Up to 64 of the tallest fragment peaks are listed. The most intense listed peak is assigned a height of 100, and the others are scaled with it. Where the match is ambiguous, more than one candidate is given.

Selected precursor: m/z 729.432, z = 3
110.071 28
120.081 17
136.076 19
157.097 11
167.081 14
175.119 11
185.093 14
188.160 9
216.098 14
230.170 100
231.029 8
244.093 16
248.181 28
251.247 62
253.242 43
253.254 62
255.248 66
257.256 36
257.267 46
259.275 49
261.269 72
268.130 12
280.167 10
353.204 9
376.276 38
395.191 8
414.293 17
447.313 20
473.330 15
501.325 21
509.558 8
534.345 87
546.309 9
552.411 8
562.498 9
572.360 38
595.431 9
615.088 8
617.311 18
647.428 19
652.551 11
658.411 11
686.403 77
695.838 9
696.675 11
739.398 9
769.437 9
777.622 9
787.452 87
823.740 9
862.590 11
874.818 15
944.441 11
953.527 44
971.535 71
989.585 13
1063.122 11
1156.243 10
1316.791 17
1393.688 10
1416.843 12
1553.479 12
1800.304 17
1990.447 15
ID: (tmt)-LASANTPSIIVNEISAK(tmt)
Chance of being right: 99%
Lower-ranked matches: none found
PTMs: a TMT 6/10/11-plex tag on the N-terminus and a TMT 6/10/11-plex tag on K17; Formula: C91[13C]8H170N22[15N]2O30; Explained intensity: 42%; Bonds covered: 11 of 16; Protein match: Granulins domain-containing protein (MGAL_10B073416, A0A8B6EV71); Measured neutral mass: 2185.274 Da; Order taken from the database: L1-A2, P7-S8, V11-E13
Fragment ions: intact tag at 230.170 | y1 at 376.276 | b2 at 414.293 | y2 at 447.313 | a3 at 473.330 | b3 at 501.325 | y3 at 534.345 | b4 at 572.360 | y4 at 647.428 | a5 at 658.411 | b5 at 686.403 | b6-H2O at 769.437 | b6 at 787.452 | b8-H2O at 953.527 | b8 at 971.535 | y7 at 989.585

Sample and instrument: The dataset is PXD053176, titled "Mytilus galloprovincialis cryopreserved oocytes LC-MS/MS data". The biological source of the sample is Mytilus galloprovincialis. The sample: material: oocytes; multiplexed conditions: seawater control, DMSO 1.5 M, ethylene glycol 1.5 M, each cryoprotectant with flash freezing or monitored slow freezing; fraction: 6. For digestion, trypsin was used. MS used: LTQ Orbitrap Elite.